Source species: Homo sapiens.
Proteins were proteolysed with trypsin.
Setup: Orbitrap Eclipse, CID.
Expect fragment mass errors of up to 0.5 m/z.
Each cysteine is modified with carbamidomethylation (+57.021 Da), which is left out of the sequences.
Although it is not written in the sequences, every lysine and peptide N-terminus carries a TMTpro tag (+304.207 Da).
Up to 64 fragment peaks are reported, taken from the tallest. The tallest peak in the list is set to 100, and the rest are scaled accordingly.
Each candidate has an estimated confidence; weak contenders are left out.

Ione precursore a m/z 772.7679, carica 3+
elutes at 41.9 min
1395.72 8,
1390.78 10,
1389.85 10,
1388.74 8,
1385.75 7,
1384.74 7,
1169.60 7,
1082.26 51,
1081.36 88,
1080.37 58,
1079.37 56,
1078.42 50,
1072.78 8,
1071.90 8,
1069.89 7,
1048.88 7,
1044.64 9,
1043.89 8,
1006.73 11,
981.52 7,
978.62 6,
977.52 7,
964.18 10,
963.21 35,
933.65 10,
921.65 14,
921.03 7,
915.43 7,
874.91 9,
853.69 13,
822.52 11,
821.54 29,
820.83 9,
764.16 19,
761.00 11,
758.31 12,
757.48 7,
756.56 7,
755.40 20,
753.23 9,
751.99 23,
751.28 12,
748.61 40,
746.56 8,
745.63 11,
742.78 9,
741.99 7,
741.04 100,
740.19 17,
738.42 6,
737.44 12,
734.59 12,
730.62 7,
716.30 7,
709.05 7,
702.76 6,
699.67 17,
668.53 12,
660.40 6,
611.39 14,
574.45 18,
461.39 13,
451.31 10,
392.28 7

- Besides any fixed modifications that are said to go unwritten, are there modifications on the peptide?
  None.

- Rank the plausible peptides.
  1) SPKPESTCPLCK - 0.99

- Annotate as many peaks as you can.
  m/z 392.28: b1
m/z 451.31: y1
m/z 461.39: a2 or b3++
m/z 574.45: b5++
m/z 611.39: y2
m/z 668.53: b7++
m/z 748.61: b8++
m/z 821.54: y4
m/z 822.52: y4 iso1
m/z 853.69: b10++
m/z 921.65: b3
m/z 933.65: b11++
m/z 963.21: y11++
m/z 981.52: y5
m/z 1169.60: y7
m/z 1395.72: y9

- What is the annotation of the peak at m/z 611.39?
  The ion y2 accounts for m/z 611.39: the last 2 residues (CK), charge 1+.

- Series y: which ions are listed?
  y1, y2, y4, y5, y7, y9 and y11.

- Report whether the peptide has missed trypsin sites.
  None.

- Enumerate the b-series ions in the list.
  b1, b3, b5, b7, b8, b10 and b11.